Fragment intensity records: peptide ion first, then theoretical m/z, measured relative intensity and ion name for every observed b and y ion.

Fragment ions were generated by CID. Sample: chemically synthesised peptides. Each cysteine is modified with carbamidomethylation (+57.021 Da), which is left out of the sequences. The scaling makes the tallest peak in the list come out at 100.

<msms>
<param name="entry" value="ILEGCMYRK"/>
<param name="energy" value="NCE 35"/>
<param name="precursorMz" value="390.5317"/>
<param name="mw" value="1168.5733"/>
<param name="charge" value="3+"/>
<msms>
<Peak mz="147.113" intensity="1" label="y1"/>
<Peak mz="152.111" intensity="1" label="y2^2"/>
<Peak mz="227.175" intensity="11" label="b2"/>
<Peak mz="233.642" intensity="1" label="y3^2"/>
<Peak mz="299.163" intensity="1" label="y4^2"/>
<Peak mz="303.214" intensity="1" label="y2"/>
<Peak mz="356.218" intensity="1" label="b3"/>
<Peak mz="379.178" intensity="5" label="y5^2"/>
<Peak mz="407.689" intensity="8" label="y6^2"/>
<Peak mz="413.239" intensity="1" label="b4"/>
<Peak mz="466.277" intensity="1" label="y3"/>
<Peak mz="472.210" intensity="100" label="y7^2"/>
<Peak mz="512.241" intensity="1" label="b8^2"/>
<Peak mz="528.752" intensity="51" label="y8^2"/>
<Peak mz="573.270" intensity="1" label="b5"/>
<Peak mz="597.318" intensity="1" label="y4"/>
<Peak mz="704.311" intensity="1" label="b6"/>
<Peak mz="757.348" intensity="1" label="y5"/>
<Peak mz="814.370" intensity="1" label="y6"/>
<Peak mz="867.374" intensity="1" label="b7"/>
<Peak mz="943.412" intensity="1" label="y7"/>
</msms>
</msms>

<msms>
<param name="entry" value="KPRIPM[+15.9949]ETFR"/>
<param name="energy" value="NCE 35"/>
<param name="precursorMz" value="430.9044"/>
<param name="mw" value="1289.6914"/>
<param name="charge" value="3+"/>
<msms>
<Peak mz="175.119" intensity="1" label="y1"/>
<Peak mz="191.632" intensity="1" label="b3^2"/>
<Peak mz="212.121" intensity="1" label="y3^2"/>
<Peak mz="226.155" intensity="1" label="b2"/>
<Peak mz="248.174" intensity="1" label="b4^2"/>
<Peak mz="276.642" intensity="1" label="y4^2"/>
<Peak mz="296.700" intensity="1" label="b5^2"/>
<Peak mz="322.187" intensity="1" label="y2"/>
<Peak mz="350.160" intensity="1" label="y5^2"/>
<Peak mz="370.218" intensity="1" label="b6^2"/>
<Peak mz="382.256" intensity="1" label="b3"/>
<Peak mz="398.687" intensity="3" label="y6^2"/>
<Peak mz="423.235" intensity="1" label="y3"/>
<Peak mz="455.229" intensity="1" label="y7^2"/>
<Peak mz="495.340" intensity="1" label="b4"/>
<Peak mz="533.279" intensity="1" label="y8^2"/>
<Peak mz="552.278" intensity="1" label="y4"/>
<Peak mz="558.797" intensity="1" label="b9^2"/>
<Peak mz="581.805" intensity="100" label="y9^2"/>
<Peak mz="592.393" intensity="1" label="b5"/>
<Peak mz="699.313" intensity="1" label="y5"/>
<Peak mz="739.428" intensity="1" label="b6"/>
<Peak mz="796.366" intensity="1" label="y6"/>
<Peak mz="909.450" intensity="1" label="y7"/>
</msms>
</msms>

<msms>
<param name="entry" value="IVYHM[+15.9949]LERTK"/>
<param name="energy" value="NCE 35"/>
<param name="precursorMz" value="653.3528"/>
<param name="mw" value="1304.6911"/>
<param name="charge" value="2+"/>
<msms>
<Peak mz="213.160" intensity="14" label="b2"/>
<Peak mz="248.160" intensity="4" label="y2"/>
<Peak mz="330.662" intensity="1" label="b5^2"/>
<Peak mz="376.223" intensity="3" label="b3"/>
<Peak mz="387.204" intensity="1" label="b6^2"/>
<Peak mz="397.215" intensity="2" label="y6^2"/>
<Peak mz="404.262" intensity="44" label="y3"/>
<Peak mz="451.726" intensity="7" label="b7^2"/>
<Peak mz="465.745" intensity="36" label="y7^2"/>
<Peak mz="513.282" intensity="19" label="b4"/>
<Peak mz="529.776" intensity="32" label="b8^2"/>
<Peak mz="533.304" intensity="13" label="y4"/>
<Peak mz="547.277" intensity="100" label="y8^2"/>
<Peak mz="580.300" intensity="9" label="b9^2"/>
<Peak mz="596.811" intensity="23" label="y9^2"/>
<Peak mz="646.388" intensity="26" label="y5"/>
<Peak mz="660.317" intensity="7" label="b5"/>
<Peak mz="773.401" intensity="10" label="b6"/>
<Peak mz="793.424" intensity="41" label="y6"/>
<Peak mz="902.444" intensity="28" label="b7"/>
<Peak mz="930.483" intensity="20" label="y7"/>
<Peak mz="1058.545" intensity="10" label="b8"/>
<Peak mz="1093.546" intensity="18" label="y8"/>
<Peak mz="1159.593" intensity="11" label="b9"/>
<Peak mz="1192.614" intensity="1" label="y9"/>
</msms>
</msms>

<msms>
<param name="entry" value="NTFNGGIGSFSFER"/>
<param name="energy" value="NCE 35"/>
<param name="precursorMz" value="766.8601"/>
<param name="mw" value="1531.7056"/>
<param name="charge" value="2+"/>
<msms>
<Peak mz="216.098" intensity="1" label="b2"/>
<Peak mz="304.162" intensity="4" label="y2"/>
<Peak mz="363.166" intensity="6" label="b3"/>
<Peak mz="415.196" intensity="1" label="y7^2"/>
<Peak mz="451.230" intensity="8" label="y3"/>
<Peak mz="471.738" intensity="1" label="y8^2"/>
<Peak mz="477.209" intensity="7" label="b4"/>
<Peak mz="500.248" intensity="1" label="y9^2"/>
<Peak mz="534.231" intensity="4" label="b5"/>
<Peak mz="538.262" intensity="19" label="y4"/>
<Peak mz="585.781" intensity="1" label="y11^2"/>
<Peak mz="591.252" intensity="2" label="b6"/>
<Peak mz="659.315" intensity="40" label="y12^2"/>
<Peak mz="685.330" intensity="17" label="y5"/>
<Peak mz="704.336" intensity="13" label="b7"/>
<Peak mz="709.839" intensity="9" label="y13^2"/>
<Peak mz="761.358" intensity="1" label="b8"/>
<Peak mz="772.362" intensity="13" label="y6"/>
<Peak mz="829.384" intensity="100" label="y7"/>
<Peak mz="848.390" intensity="3" label="b9"/>
<Peak mz="942.468" intensity="16" label="y8"/>
<Peak mz="995.458" intensity="4" label="b10"/>
<Peak mz="999.489" intensity="17" label="y9"/>
<Peak mz="1056.511" intensity="33" label="y10"/>
<Peak mz="1082.490" intensity="3" label="b11"/>
<Peak mz="1170.554" intensity="37" label="y11"/>
<Peak mz="1229.559" intensity="2" label="b12"/>
<Peak mz="1317.622" intensity="13" label="y12"/>
<Peak mz="1358.601" intensity="4" label="b13"/>
</msms>
</msms>

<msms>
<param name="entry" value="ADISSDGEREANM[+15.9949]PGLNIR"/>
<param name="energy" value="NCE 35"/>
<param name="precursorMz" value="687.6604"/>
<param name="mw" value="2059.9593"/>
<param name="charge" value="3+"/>
<msms>
<Peak mz="258.169" intensity="1" label="y4^2"/>
<Peak mz="288.203" intensity="1" label="y2"/>
<Peak mz="300.155" intensity="5" label="b3"/>
<Peak mz="335.206" intensity="12" label="y6^2"/>
<Peak mz="387.187" intensity="6" label="b4"/>
<Peak mz="402.246" intensity="5" label="y3"/>
<Peak mz="408.723" intensity="4" label="y7^2"/>
<Peak mz="465.745" intensity="10" label="y8^2"/>
<Peak mz="466.209" intensity="10" label="b9^2"/>
<Peak mz="474.219" intensity="2" label="b5"/>
<Peak mz="501.263" intensity="4" label="y9^2"/>
<Peak mz="515.330" intensity="4" label="y4"/>
<Peak mz="530.731" intensity="2" label="b10^2"/>
<Peak mz="565.785" intensity="2" label="y10^2"/>
<Peak mz="566.249" intensity="10" label="b11^2"/>
<Peak mz="572.352" intensity="7" label="y5"/>
<Peak mz="589.246" intensity="8" label="b6"/>
<Peak mz="623.271" intensity="14" label="b12^2"/>
<Peak mz="643.835" intensity="12" label="y11^2"/>
<Peak mz="646.268" intensity="5" label="b7"/>
<Peak mz="669.404" intensity="100" label="y6"/>
<Peak mz="696.788" intensity="21" label="b13^2"/>
<Peak mz="708.357" intensity="6" label="y12^2"/>
<Peak mz="736.867" intensity="24" label="y13^2"/>
<Peak mz="745.315" intensity="3" label="b14^2"/>
<Peak mz="773.826" intensity="3" label="b15^2"/>
<Peak mz="775.310" intensity="3" label="b8"/>
<Peak mz="816.440" intensity="7" label="y7"/>
<Peak mz="881.413" intensity="96" label="y16^2"/>
<Peak mz="887.389" intensity="3" label="b17^2"/>
<Peak mz="930.483" intensity="9" label="y8"/>
<Peak mz="931.412" intensity="6" label="b9"/>
<Peak mz="937.955" intensity="15" label="y17^2"/>
<Peak mz="943.931" intensity="3" label="b18^2"/>
<Peak mz="1001.520" intensity="1" label="y9"/>
<Peak mz="1060.454" intensity="4" label="b10"/>
<Peak mz="1130.562" intensity="1" label="y10"/>
<Peak mz="1131.491" intensity="6" label="b11"/>
<Peak mz="1245.534" intensity="3" label="b12"/>
<Peak mz="1392.570" intensity="4" label="b13"/>
<Peak mz="1415.706" intensity="1" label="y12"/>
</msms>
</msms>

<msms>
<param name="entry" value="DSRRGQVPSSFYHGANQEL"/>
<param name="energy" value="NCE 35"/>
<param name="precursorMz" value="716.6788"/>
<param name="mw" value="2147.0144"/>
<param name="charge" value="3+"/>
<msms>
<Peak mz="203.066" intensity="1" label="b2"/>
<Peak mz="258.138" intensity="2" label="b4^2"/>
<Peak mz="261.145" intensity="1" label="y2"/>
<Peak mz="286.649" intensity="1" label="b5^2"/>
<Peak mz="350.678" intensity="3" label="b6^2"/>
<Peak mz="359.167" intensity="1" label="b3"/>
<Peak mz="389.203" intensity="2" label="y3"/>
<Peak mz="400.212" intensity="6" label="b7^2"/>
<Peak mz="448.738" intensity="1" label="b8^2"/>
<Peak mz="466.217" intensity="4" label="y8^2"/>
<Peak mz="492.254" intensity="2" label="b9^2"/>
<Peak mz="503.246" intensity="4" label="y4"/>
<Peak mz="515.268" intensity="1" label="b4"/>
<Peak mz="535.771" intensity="3" label="b10^2"/>
<Peak mz="572.290" intensity="2" label="b5"/>
<Peak mz="574.283" intensity="2" label="y5"/>
<Peak mz="583.267" intensity="1" label="y10^2"/>
<Peak mz="609.305" intensity="14" label="b11^2"/>
<Peak mz="631.305" intensity="11" label="y6"/>
<Peak mz="675.310" intensity="4" label="y12^2"/>
<Peak mz="690.836" intensity="41" label="b12^2"/>
<Peak mz="700.349" intensity="5" label="b6"/>
<Peak mz="724.844" intensity="1" label="y13^2"/>
<Peak mz="759.366" intensity="100" label="b13^2"/>
<Peak mz="768.363" intensity="11" label="y7"/>
<Peak mz="787.877" intensity="19" label="b14^2"/>
<Peak mz="788.873" intensity="5" label="y14^2"/>
<Peak mz="799.417" intensity="2" label="b7"/>
<Peak mz="817.384" intensity="2" label="y15^2"/>
<Peak mz="823.395" intensity="53" label="b15^2"/>
<Peak mz="880.417" intensity="44" label="b16^2"/>
<Peak mz="895.434" intensity="1" label="y16^2"/>
<Peak mz="896.470" intensity="1" label="b8"/>
<Peak mz="931.427" intensity="5" label="y8"/>
<Peak mz="944.446" intensity="32" label="b17^2"/>
<Peak mz="973.485" intensity="1" label="y17^2"/>
<Peak mz="983.502" intensity="1" label="b9"/>
<Peak mz="1008.967" intensity="14" label="b18^2"/>
<Peak mz="1070.534" intensity="1" label="b10"/>
<Peak mz="1078.495" intensity="1" label="y9"/>
<Peak mz="1165.527" intensity="1" label="y10"/>
<Peak mz="1217.602" intensity="1" label="b11"/>
<Peak mz="1252.559" intensity="1" label="y11"/>
<Peak mz="1349.612" intensity="3" label="y12"/>
<Peak mz="1448.680" intensity="1" label="y13"/>
<Peak mz="1633.760" intensity="1" label="y15"/>
</msms>
</msms>

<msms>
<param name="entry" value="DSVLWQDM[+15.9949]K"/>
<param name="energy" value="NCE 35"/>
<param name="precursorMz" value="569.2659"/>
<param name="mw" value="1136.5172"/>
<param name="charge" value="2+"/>
<msms>
<Peak mz="203.066" intensity="2" label="b2"/>
<Peak mz="269.121" intensity="1" label="y4^2"/>
<Peak mz="294.148" intensity="7" label="y2"/>
<Peak mz="302.135" intensity="33" label="b3"/>
<Peak mz="362.160" intensity="1" label="y5^2"/>
<Peak mz="409.175" intensity="21" label="y3"/>
<Peak mz="415.219" intensity="35" label="b4"/>
<Peak mz="418.702" intensity="5" label="y6^2"/>
<Peak mz="468.236" intensity="23" label="y7^2"/>
<Peak mz="511.752" intensity="3" label="y8^2"/>
<Peak mz="537.234" intensity="63" label="y4"/>
<Peak mz="601.298" intensity="21" label="b5"/>
<Peak mz="723.313" intensity="100" label="y5"/>
<Peak mz="729.357" intensity="10" label="b6"/>
<Peak mz="836.397" intensity="67" label="y6"/>
<Peak mz="844.384" intensity="6" label="b7"/>
<Peak mz="935.466" intensity="7" label="y7"/>
<Peak mz="991.419" intensity="7" label="b8"/>
</msms>
</msms>

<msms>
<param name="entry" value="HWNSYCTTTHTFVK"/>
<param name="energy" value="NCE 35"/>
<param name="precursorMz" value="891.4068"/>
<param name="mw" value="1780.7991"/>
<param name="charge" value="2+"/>
<msms>
<Peak mz="246.181" intensity="1" label="y2"/>
<Peak mz="324.146" intensity="29" label="b2"/>
<Peak mz="393.250" intensity="6" label="y3"/>
<Peak mz="417.229" intensity="1" label="y7^2"/>
<Peak mz="438.188" intensity="3" label="b3"/>
<Peak mz="475.185" intensity="1" label="b7^2"/>
<Peak mz="494.297" intensity="11" label="y4"/>
<Peak mz="525.220" intensity="3" label="b4"/>
<Peak mz="547.769" intensity="1" label="y9^2"/>
<Peak mz="576.232" intensity="1" label="b9^2"/>
<Peak mz="629.300" intensity="1" label="y10^2"/>
<Peak mz="631.356" intensity="11" label="y5"/>
<Peak mz="644.762" intensity="7" label="b10^2"/>
<Peak mz="672.816" intensity="6" label="y11^2"/>
<Peak mz="688.284" intensity="7" label="b5"/>
<Peak mz="695.286" intensity="20" label="b11^2"/>
<Peak mz="729.838" intensity="5" label="y12^2"/>
<Peak mz="732.404" intensity="13" label="y6"/>
<Peak mz="768.820" intensity="34" label="b12^2"/>
<Peak mz="818.354" intensity="87" label="b13^2"/>
<Peak mz="822.877" intensity="70" label="y13^2"/>
<Peak mz="833.452" intensity="12" label="y7"/>
<Peak mz="848.314" intensity="7" label="b6"/>
<Peak mz="934.499" intensity="15" label="y8"/>
<Peak mz="949.362" intensity="5" label="b7"/>
<Peak mz="1050.410" intensity="6" label="b8"/>
<Peak mz="1094.530" intensity="35" label="y9"/>
<Peak mz="1151.458" intensity="11" label="b9"/>
<Peak mz="1257.593" intensity="21" label="y10"/>
<Peak mz="1288.516" intensity="11" label="b10"/>
<Peak mz="1344.625" intensity="44" label="y11"/>
<Peak mz="1389.564" intensity="9" label="b11"/>
<Peak mz="1458.668" intensity="100" label="y12"/>
<Peak mz="1536.632" intensity="5" label="b12"/>
<Peak mz="1635.701" intensity="2" label="b13"/>
<Peak mz="1644.748" intensity="11" label="y13"/>
</msms>
</msms>

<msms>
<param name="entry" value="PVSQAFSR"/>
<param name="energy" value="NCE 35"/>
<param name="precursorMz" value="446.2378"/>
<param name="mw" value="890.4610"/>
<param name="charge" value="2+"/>
<msms>
<Peak mz="175.119" intensity="1" label="y1"/>
<Peak mz="197.128" intensity="17" label="b2"/>
<Peak mz="262.151" intensity="3" label="y2"/>
<Peak mz="284.160" intensity="3" label="b3"/>
<Peak mz="304.661" intensity="1" label="y5^2"/>
<Peak mz="348.177" intensity="1" label="y6^2"/>
<Peak mz="397.711" intensity="1" label="y7^2"/>
<Peak mz="409.219" intensity="8" label="y3"/>
<Peak mz="412.219" intensity="3" label="b4"/>
<Peak mz="480.257" intensity="10" label="y4"/>
<Peak mz="483.256" intensity="3" label="b5"/>
<Peak mz="608.315" intensity="7" label="y5"/>
<Peak mz="630.325" intensity="1" label="b6"/>
<Peak mz="695.347" intensity="100" label="y6"/>
<Peak mz="717.357" intensity="1" label="b7"/>
<Peak mz="794.416" intensity="8" label="y7"/>
</msms>
</msms>

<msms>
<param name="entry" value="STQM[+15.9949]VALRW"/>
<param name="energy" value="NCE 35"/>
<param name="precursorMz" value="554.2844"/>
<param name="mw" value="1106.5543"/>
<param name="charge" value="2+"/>
<msms>
<Peak mz="189.087" intensity="2" label="b2"/>
<Peak mz="205.097" intensity="19" label="y1"/>
<Peak mz="273.163" intensity="1" label="y4^2"/>
<Peak mz="317.146" intensity="1" label="b3"/>
<Peak mz="361.198" intensity="47" label="y2"/>
<Peak mz="396.215" intensity="1" label="y6^2"/>
<Peak mz="452.239" intensity="74" label="b8^2"/>
<Peak mz="460.245" intensity="41" label="y7^2"/>
<Peak mz="464.181" intensity="9" label="b4"/>
<Peak mz="474.282" intensity="25" label="y3"/>
<Peak mz="510.768" intensity="4" label="y8^2"/>
<Peak mz="545.319" intensity="100" label="y4"/>
<Peak mz="563.249" intensity="5" label="b5"/>
<Peak mz="634.286" intensity="11" label="b6"/>
<Peak mz="644.388" intensity="11" label="y5"/>
<Peak mz="747.371" intensity="24" label="b7"/>
<Peak mz="791.423" intensity="14" label="y6"/>
<Peak mz="903.472" intensity="70" label="b8"/>
<Peak mz="919.482" intensity="4" label="y7"/>
</msms>
</msms>